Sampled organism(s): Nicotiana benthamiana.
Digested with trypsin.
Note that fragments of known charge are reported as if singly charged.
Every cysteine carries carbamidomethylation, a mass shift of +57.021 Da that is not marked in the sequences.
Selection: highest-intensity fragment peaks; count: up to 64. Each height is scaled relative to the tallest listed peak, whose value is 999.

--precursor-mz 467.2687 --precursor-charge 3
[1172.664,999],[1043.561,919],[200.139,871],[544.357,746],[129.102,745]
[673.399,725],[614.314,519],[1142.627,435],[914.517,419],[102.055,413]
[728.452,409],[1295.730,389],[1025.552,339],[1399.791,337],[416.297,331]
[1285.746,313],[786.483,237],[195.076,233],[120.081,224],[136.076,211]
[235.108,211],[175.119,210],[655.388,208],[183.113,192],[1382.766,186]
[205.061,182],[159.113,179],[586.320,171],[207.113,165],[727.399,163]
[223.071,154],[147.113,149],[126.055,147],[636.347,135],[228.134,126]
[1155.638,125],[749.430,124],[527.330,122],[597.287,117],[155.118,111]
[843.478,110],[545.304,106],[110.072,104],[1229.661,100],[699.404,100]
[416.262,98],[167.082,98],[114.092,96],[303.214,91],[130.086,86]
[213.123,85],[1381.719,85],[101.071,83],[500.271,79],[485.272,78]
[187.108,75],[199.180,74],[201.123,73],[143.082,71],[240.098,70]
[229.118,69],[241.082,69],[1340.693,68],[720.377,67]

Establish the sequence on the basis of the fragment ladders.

Charge 3+ and m/z 467.2687 put the neutral mass of the precursor at 1398.784 Da.

y ions read from the C-terminal end; the starting point is water plus a proton (19.018):
y1 147.113: +128.095 = K
y2 303.214: +156.101 = R
y3 416.297: +113.083 = L/I
y4 544.357: +128.060 = Q
y5 673.399: +129.042 = E
y6 786.483: +113.084 = L/I
y? 1172.664: +386.181 = a gap (residues unknown)
y? 1285.746: +113.082 = L/I
The gap from the last y ion to the whole peptide (MH+) is 114.05, which corresponds to N

b-ion series, N-terminus onward, starting at 1.007 (a proton):
b2 228.134: +227.127 = a mass that would fit A + R, or L/I + N, or Q + V
b4 485.272: +257.138 = a mass that would fit E + K, or R + T
b5 614.314: +129.042 = E
b6 727.399: +113.085 = L/I

Together the steps give NL[257.138]ELEQLRK, with each open stretch written as its mass. L stands for leucine or isoleucine, which have the same mass.

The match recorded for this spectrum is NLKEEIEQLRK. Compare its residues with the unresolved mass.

- KE: calculated 257.138, observed 257.138
Its calculated mass is 1398.783 Da, and the precursor gives 1398.784.

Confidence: almost certain
Peak assignments: 101.07 imm(Q), 102.06 imm(E), 129.10 y1-18, 130.09 y1-17, 147.11 y1, 200.14 a2, 228.13 b2, 303.21 y2, 416.30 y3, 485.27 b4, 500.27 internal LKEE, 527.33 y4-17, 544.36 y4, 586.32 a5, 597.29 b5-17, 614.31 b5, 655.39 y5-18, 673.40 y5, 699.40 a6, 727.40 b6, 786.48 y6, 1155.64 y9-17, 1172.66 y9, 1285.75 y10, 1399.79 precursor